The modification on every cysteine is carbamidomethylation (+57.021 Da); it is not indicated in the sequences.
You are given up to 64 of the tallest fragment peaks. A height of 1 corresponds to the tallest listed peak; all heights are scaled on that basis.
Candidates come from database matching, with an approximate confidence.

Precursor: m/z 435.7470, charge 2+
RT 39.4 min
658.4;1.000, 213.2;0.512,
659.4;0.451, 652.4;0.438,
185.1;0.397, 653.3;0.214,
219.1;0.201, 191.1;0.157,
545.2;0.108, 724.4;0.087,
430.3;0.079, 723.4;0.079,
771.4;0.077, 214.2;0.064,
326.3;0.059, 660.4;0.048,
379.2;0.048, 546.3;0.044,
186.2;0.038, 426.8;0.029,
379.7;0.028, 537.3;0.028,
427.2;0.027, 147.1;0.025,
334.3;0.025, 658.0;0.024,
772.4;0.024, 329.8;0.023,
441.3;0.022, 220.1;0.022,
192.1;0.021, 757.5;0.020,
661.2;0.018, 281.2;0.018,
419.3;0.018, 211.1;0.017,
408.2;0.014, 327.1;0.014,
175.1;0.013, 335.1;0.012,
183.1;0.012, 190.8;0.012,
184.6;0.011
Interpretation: VLLDGPEK
Estimated confidence: confident
Elemental formula: C39H67N9O13
Calculated mass: 869.4858 Da
Precursor error: -7.3 ppm
Matched intensity: 64%
Organism: Prymnesium parvum
Neutral mass: 869.479 Da
Residues whose order the peaks leave open: G5-E7
Fragment assignments: 147.1 y1+; 185.1 a2+; 213.2 b2+; 326.3 b3+; 329.8 y6++; 426.8 precursor-H2O++; 430.3 y4+; 441.3 b4+; 545.2 y5+; 546.3 y5+ isotope; 658.4 y6+; 659.4 y6+ isotope; 724.4 b7+; 771.4 y7+; 772.4 y7+ isotope

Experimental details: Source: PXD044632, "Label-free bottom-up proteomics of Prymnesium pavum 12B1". The sample was prepared from Prymnesium parvum. The sample: strain: 12B1; material: lyophilized cell pellet; extract: tryptic peptides (urea/SDS lysate). Proteins were subjected to digestion with trypsin. The measurements used Orbitrap Fusion as the mass spectrometer and CID for fragmentation. Low-resolution MS/MS; allow 0.5 m/z on fragment masses.